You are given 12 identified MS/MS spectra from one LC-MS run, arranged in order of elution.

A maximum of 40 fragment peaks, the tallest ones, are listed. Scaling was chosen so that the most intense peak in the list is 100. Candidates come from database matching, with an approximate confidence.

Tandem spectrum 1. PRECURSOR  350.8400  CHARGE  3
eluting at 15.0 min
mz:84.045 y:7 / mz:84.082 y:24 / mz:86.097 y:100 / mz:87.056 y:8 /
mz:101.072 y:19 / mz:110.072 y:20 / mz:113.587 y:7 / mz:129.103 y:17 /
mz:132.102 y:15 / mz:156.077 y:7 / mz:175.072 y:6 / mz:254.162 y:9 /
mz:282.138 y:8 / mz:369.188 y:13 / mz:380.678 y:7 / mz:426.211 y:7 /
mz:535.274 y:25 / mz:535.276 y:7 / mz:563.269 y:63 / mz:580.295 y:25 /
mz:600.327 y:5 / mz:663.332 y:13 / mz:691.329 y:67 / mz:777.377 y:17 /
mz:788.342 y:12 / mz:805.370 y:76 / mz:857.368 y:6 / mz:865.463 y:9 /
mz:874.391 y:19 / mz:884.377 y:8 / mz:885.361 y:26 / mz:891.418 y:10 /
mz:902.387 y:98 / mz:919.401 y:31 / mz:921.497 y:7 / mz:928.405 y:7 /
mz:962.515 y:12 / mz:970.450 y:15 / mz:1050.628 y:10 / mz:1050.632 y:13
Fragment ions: 132.102 y(1) +L, 254.162 b(2) +RP, 369.188 b(3) +D, 426.211 b(4) +G, 563.269 b(5) +H, 282.138 b(5)++, 691.329 b(6) +Q, 805.370 b(7) +N, 788.342 b(7)-NH3, 902.387 b(8)-NH3, 535.274 a(5), 663.332 a(6), 777.377 a(7), 84.045 Imm-Q-NH3, 86.097 Imm-L/I, 87.056 Imm-N, 101.072 Imm-Q, 110.072 Imm-H
Likeliest peptide: RPDGHQNNL
Conf.: secure, 99%

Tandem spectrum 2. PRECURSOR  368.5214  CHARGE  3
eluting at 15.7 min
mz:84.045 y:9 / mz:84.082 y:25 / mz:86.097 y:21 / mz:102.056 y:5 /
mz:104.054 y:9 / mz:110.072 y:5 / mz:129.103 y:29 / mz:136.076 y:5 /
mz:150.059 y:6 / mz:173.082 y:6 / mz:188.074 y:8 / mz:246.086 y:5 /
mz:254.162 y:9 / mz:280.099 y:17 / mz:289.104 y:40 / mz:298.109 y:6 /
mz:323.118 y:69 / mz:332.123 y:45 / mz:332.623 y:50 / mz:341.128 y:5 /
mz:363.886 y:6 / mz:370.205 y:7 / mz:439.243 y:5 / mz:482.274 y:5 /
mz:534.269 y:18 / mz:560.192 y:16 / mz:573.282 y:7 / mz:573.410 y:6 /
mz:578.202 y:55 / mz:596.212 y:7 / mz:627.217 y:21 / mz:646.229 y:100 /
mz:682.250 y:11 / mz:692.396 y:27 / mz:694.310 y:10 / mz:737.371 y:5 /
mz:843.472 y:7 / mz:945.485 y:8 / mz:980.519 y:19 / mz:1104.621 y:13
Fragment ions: 150.059 y(1) +M, 254.162 b(2) +RP, 482.274 b(4) +VE, 370.205 b(6)++ +KE, 84.045 Imm-E-H2O, 84.082 Imm-K-NH3, 102.056 Imm-E, 104.054 Imm-M
Likeliest peptide: RPVEKESQM
Conf.: probable, 90%

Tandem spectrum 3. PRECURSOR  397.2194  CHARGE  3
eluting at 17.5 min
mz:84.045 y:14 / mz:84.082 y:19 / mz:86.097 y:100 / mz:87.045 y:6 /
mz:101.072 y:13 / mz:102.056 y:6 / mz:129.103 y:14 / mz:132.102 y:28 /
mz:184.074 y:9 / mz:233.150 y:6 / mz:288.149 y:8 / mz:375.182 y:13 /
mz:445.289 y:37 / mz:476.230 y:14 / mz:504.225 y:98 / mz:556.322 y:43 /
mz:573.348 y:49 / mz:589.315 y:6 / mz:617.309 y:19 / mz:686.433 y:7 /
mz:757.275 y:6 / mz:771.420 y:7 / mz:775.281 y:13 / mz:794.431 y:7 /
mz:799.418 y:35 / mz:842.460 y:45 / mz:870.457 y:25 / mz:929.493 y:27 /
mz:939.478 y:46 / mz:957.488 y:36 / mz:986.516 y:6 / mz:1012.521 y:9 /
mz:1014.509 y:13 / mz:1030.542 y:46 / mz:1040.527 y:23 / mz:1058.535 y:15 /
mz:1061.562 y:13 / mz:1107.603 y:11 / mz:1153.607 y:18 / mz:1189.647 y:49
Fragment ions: 445.289 y(4), 573.348 y(5) +Q, 686.433 y(6) +I, 288.149 b(2) +RM, 375.182 b(3) +S, 504.225 b(4) +E, 617.309 b(5) +I, 129.103 y(1)-H2O, 556.322 y(5)-NH3, 476.230 a(4), 589.315 a(5), 1189.647 prec, 84.045 Imm-E-H2O, 84.082 Imm-K-NH3, 86.097 Imm-L/I, 101.072 Imm-Q, 102.056 Imm-E
Likeliest peptide: RMSEIQARAK
Conf.: secure, 99%

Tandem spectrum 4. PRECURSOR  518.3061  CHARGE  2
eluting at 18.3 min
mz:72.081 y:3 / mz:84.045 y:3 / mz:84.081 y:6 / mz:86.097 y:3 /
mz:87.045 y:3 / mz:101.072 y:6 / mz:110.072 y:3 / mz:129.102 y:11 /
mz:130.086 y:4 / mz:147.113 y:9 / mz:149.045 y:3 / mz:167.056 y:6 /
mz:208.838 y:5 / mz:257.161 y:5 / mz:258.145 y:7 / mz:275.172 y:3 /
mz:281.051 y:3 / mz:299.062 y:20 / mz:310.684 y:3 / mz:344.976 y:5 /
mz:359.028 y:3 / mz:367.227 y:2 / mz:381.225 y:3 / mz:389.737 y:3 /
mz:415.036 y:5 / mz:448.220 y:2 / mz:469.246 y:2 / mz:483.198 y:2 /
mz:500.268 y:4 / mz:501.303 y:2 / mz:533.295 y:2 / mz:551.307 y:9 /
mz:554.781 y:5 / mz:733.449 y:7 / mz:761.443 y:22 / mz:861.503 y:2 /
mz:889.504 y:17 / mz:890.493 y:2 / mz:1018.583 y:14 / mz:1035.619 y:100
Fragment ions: 147.113 y(1) +K, 275.172 y(2) +Q, 551.307 b(5), 761.443 b(7) +PL, 381.225 b(7)++, 889.504 b(8) +Q, 129.102 y(1)-H2O, 130.086 y(1)-NH3, 257.161 y(2)-H2O, 258.145 y(2)-NH3, 861.503 y(8)-H2O, 533.295 b(5)-H2O, 733.449 a(7), 84.045 Imm-Q-NH3, 84.081 Imm-K-NH3, 86.097 Imm-L/I, 101.072 Imm-Q, 110.072 Imm-H
Likeliest peptide: RIHGSPLQK
Conf.: probable, 90%

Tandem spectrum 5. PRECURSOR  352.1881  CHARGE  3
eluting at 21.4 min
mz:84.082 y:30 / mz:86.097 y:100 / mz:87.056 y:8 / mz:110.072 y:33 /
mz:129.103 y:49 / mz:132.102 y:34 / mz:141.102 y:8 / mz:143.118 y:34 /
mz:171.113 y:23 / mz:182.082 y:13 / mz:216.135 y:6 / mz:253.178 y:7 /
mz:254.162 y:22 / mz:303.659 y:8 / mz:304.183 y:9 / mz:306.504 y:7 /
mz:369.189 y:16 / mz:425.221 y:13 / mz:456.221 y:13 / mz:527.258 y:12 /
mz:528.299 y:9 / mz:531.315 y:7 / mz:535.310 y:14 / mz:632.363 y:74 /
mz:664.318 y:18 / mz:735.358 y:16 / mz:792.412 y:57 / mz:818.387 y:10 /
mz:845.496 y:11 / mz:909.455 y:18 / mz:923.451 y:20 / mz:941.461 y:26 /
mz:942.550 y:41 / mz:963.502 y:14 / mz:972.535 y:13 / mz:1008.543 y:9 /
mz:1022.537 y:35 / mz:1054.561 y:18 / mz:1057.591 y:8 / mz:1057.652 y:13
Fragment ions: 132.102 y(1) +L, 528.299 y(4) +HKM, 254.162 b(2) +RP, 369.189 b(3) +D, 456.221 b(4) +S, 527.258 b(5) +A, 664.318 b(6) +H, 792.412 b(7) +K, 923.451 b(8) +M, 84.082 Imm-K-NH3, 86.097 Imm-L/I, 110.072 Imm-H
Likeliest peptide: RPDSAHKML
Conf.: secure, 99%

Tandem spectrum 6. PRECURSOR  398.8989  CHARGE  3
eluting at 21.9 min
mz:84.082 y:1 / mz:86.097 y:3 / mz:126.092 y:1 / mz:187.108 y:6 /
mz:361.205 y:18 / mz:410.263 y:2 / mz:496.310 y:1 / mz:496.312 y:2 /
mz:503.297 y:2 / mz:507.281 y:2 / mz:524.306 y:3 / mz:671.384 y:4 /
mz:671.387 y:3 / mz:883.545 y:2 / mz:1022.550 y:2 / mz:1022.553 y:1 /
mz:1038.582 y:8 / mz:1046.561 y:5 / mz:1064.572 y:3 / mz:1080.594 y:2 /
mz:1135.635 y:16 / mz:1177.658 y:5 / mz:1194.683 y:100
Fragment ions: 503.297 y(5), 671.384 y(7) +PA, 1038.582 y(10) +PRN, 410.263 b(3) +RPR, 524.306 b(4) +N, 507.281 b(4)-NH3, 1046.561 b(10)-NH3, 496.310 a(4), 1194.683 prec, 86.097 Imm-L/I
Likeliest peptide: RPRNPAGRTGL
Conf.: probable, 90%

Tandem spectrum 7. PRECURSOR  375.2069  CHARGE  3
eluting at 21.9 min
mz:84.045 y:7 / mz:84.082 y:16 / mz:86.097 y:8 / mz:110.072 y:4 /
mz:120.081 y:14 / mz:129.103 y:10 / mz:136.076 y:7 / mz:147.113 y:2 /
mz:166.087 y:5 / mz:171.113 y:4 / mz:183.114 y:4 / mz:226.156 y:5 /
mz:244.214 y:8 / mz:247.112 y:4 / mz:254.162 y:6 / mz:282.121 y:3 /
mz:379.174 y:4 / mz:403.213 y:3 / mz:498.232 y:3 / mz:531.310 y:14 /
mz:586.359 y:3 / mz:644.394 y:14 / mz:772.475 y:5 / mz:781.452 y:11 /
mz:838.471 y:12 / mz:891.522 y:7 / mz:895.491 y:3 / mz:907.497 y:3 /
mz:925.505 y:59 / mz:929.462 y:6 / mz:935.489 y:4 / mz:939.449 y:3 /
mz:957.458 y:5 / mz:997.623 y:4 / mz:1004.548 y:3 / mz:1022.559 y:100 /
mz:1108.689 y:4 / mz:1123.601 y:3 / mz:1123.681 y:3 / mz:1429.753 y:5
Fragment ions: 247.112 y(2) +PM, 403.213 y(3) +R, 531.310 y(4) +K, 644.394 y(5) +I, 781.452 y(6) +H, 838.471 y(7) +G, 925.505 y(8) +S, 1022.559 y(9) +P, 907.497 y(8)-H2O, 1004.548 y(9)-H2O, 171.113 a(2), 1123.601 prec, 254.162 RP internal, 282.121 SGH internal, 379.174 PSGH internal, 84.082 Imm-K-NH3, 86.097 Imm-L/I, 110.072 Imm-H
Likeliest peptide: TPSGHIKRPM
Conf.: secure, 99%

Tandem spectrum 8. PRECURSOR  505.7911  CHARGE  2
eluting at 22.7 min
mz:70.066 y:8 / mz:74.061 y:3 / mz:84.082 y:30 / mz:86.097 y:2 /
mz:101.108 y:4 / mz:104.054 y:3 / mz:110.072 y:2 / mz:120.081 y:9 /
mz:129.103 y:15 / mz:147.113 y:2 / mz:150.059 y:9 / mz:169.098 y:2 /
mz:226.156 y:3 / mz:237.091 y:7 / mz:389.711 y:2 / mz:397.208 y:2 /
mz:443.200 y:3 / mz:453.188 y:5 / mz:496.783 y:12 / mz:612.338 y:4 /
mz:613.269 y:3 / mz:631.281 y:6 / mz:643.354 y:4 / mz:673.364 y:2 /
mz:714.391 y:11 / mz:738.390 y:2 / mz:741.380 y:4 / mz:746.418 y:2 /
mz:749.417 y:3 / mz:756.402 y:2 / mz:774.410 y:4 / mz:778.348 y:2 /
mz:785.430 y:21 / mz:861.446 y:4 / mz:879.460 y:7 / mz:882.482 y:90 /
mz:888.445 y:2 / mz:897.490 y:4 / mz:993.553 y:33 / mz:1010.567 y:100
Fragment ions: 643.354 y(7), 714.391 y(8) +A, 785.430 y(9) +A, 882.482 y(10) +P, 226.156 b(2) +KP, 101.108 a(1), 496.783 prec-H2O++, 70.066 Imm-P, 84.082 Imm-K-NH3, 86.097 Imm-L/I
Likeliest peptide: KPAASRGGPGL
Conf.: probable, 90%

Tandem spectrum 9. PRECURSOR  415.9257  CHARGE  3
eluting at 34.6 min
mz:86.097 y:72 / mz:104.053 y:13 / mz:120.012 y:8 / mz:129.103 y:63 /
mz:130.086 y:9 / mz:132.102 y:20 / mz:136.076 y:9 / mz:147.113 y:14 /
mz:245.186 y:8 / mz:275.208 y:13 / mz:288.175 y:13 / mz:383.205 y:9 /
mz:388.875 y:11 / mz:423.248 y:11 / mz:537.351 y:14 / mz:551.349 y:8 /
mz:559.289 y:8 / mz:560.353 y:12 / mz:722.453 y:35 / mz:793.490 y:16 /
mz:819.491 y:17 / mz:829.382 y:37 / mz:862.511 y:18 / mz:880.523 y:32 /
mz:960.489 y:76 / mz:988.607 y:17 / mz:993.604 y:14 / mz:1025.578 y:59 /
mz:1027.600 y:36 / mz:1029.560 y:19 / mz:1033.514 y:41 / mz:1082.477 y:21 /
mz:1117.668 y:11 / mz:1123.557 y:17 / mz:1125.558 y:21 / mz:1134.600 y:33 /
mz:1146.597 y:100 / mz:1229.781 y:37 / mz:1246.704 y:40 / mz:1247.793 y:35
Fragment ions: 147.113 y(1) +K, 275.208 y(2) +K, 1117.668 y(9), 129.103 y(1)-H2O, 130.086 y(1)-NH3, 86.097 Imm-L/I, 104.053 Imm-M
Likeliest peptide: KLMKEILDKK
Conf.: probable, 90%

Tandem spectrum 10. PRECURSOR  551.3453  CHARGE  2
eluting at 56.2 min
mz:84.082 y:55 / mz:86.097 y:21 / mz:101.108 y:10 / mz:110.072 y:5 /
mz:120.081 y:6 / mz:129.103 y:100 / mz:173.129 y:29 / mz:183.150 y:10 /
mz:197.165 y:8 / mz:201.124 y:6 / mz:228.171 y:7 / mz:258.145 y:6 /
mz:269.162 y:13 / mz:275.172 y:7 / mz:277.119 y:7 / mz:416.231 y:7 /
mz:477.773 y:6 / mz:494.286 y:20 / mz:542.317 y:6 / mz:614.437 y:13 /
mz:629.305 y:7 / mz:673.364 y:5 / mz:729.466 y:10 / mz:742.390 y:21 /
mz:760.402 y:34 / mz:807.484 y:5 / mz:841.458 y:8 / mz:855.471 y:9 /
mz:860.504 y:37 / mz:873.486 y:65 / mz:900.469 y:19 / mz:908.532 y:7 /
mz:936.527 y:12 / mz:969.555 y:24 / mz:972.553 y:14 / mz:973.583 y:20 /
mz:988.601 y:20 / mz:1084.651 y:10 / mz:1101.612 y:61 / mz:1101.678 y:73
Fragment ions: 614.437 y(5), 729.466 y(6) +D, 860.504 y(7) +M, 973.583 y(8) +L, 101.108 a(1), 1101.678 prec, 84.082 Imm-K-NH3, 86.097 Imm-L/I
Likeliest peptide: KLMDKVVRL
Conf.: probable, 90%
Probable co-eluting peptide: KVLSKEFHL [z=2] - 228.171 b(2), 269.162 y(2), 416.231 y(3), 673.364 y(5), 760.402 y(6), 873.486 y(7), 969.555 b(8), 972.553 y(8)

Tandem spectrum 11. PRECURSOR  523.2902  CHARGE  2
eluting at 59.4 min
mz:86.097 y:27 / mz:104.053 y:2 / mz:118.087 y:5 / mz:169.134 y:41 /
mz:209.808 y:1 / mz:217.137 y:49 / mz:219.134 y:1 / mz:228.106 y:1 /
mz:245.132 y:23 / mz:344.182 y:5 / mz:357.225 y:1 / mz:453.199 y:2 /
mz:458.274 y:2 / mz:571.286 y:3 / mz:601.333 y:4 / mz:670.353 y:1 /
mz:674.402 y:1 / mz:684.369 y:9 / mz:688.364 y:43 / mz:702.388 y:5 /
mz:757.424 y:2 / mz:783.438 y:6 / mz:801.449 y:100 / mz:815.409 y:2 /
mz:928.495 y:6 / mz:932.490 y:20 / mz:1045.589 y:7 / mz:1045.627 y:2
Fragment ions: 118.087 y(1) +V, 344.182 y(3) +PE, 601.333 y(5) +RT, 688.364 y(6) +S, 801.449 y(7) +I, 932.490 y(8) +M, 245.132 b(2) +LM, 928.495 b(8), 670.353 y(6)-H2O, 783.438 y(7)-H2O, 217.137 a(2), 357.225 ISR internal, 458.274 ISRT internal, 86.097 Imm-L/I, 104.053 Imm-M
Likeliest peptide: LMISRTPEV
Conf.: secure, 99%

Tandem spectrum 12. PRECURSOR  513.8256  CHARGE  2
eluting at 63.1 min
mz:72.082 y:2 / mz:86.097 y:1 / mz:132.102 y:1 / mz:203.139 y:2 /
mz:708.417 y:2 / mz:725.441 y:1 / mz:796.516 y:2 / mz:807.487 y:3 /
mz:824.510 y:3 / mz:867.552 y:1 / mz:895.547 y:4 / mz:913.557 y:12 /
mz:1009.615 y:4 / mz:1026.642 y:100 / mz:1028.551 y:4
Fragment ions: 132.102 y(1) +L, 203.139 y(2) +A, 725.441 b(6), 824.510 b(7) +V, 895.547 b(8) +A, 708.417 b(6)-NH3, 807.487 b(7)-NH3, 796.516 a(7), 867.552 a(8), 1026.642 prec, 72.082 Imm-V, 86.097 Imm-L/I
Likeliest peptide: RVRELAVAL
Conf.: probable, 90%

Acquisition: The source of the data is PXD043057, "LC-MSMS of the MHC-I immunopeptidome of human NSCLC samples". In terms of species, the sample is from Homo sapiens. The sample: material: lung tumor tissue; clinical group: non-small cell lung carcinoma; extract: MHC class I immunoprecipitation (W6/32), eluted peptides. No protease step here; the peptides were measured undigested. MS used: orbitrap.